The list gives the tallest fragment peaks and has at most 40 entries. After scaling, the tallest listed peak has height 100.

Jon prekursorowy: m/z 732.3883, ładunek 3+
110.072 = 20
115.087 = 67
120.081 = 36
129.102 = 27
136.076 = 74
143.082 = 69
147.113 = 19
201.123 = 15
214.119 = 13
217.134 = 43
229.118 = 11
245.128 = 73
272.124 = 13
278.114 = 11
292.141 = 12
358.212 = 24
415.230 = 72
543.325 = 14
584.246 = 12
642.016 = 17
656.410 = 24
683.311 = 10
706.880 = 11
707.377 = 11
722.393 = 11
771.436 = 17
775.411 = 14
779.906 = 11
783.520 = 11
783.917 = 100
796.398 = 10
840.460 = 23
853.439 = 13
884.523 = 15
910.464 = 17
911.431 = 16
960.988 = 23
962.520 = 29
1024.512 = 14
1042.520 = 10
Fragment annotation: 110.07 -> Imm-H | 115.09 -> a1 | 120.08 -> Imm-F | 129.10 -> y1-H2O | 136.08 -> Imm-Y | 143.08 -> b1 | 147.11 -> y1 | 201.12 -> EV-CO internal | 217.13 -> PF-CO internal | 229.12 -> EV internal | 245.13 -> PF internal | 272.12 -> b2 | 292.14 -> PGH internal | 358.21 -> PFL internal | 415.23 -> y4 | 543.33 -> y5 | 584.25 -> PGHYE internal | 642.02 -> y17+++ | 656.41 -> y6 | 683.31 -> PGHYEV internal | 706.88 -> y12++ | 707.38 -> y12++ M+1 | 771.44 -> y7 | 775.41 -> y14-NH3++ | 783.92 -> y14++ | 840.46 -> y15++ | 884.52 -> y8 | 962.52 -> y17++
First choice: (carb)-VEPFLPGHYEVLDLKPNGK
Conf.: 99%
Lower-ranked matches: none close
Modified residues: carbamylation on the N-terminus; Explained intensity: 85%; Bond coverage: 11 of 18; Source protein: Asparagine synthetase [glutamine-hydrolyzing] (ASNS, P08243); Measured neutral mass: 2194.143 Da

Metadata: This sample is of Homo sapiens origin. Sample details: material: cell line; strain: SNU119. Proteins were proteolysed with trypsin. The experiment used HCD for fragmentation.